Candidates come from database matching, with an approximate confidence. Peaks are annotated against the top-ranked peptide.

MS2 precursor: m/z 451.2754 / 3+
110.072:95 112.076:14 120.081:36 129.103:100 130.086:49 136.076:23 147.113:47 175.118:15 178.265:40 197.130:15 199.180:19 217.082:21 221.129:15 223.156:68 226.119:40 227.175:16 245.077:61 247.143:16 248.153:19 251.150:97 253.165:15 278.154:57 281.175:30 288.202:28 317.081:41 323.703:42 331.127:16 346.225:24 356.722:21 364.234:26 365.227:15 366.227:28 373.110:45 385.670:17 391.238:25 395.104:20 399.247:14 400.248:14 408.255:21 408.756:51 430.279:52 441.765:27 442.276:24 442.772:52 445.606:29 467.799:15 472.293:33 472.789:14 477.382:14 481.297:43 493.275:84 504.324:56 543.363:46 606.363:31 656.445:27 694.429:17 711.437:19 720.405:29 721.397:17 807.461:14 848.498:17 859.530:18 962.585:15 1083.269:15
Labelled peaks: 147.113 = y1+ +K; 278.154 = y2+ +M; 391.238 = y3+ +I; 504.324 = y4+ +L; 430.279 = y7++ +LNK; 251.150 = b2+ +HL; 364.234 = b3+ +L; 493.275 = b4+ +E; 247.143 = b4++; 606.363 = b5+ +L; 720.405 = b6+ +N; 848.498 = b7+ +K; 481.297 = b8++ +L; 129.103 = y1-H2O+; 130.086 = y1-NH3+; 346.225 = b3-H2O+; 472.293 = b8-H2O++; 472.789 = b8-NH3++; 223.156 = a2+; 445.606 = prec-NH3+++; 199.180 = internal LL-CO; 227.175 = internal LL; 110.072 = imm(H)
Sequence: HLLELNKLIMK, firm, 99%
PTMs: none | Theoretical neutral mass: 1350.8057 Da | Precursor mass error: -1.0 ppm | Bonds covered: 9 of 10 | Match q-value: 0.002 | Protein: Centromere protein H (CENPH, Q9H3R5) | Protein positions: 132-142

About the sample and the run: The sample analysed here came from Homo sapiens. Sample details: clinical group: acute myeloid leukemia; extract: HLA-bound peptides (immunoprecipitation). Prep note: protease digestion skipped. Acquired with HCD fragmentation.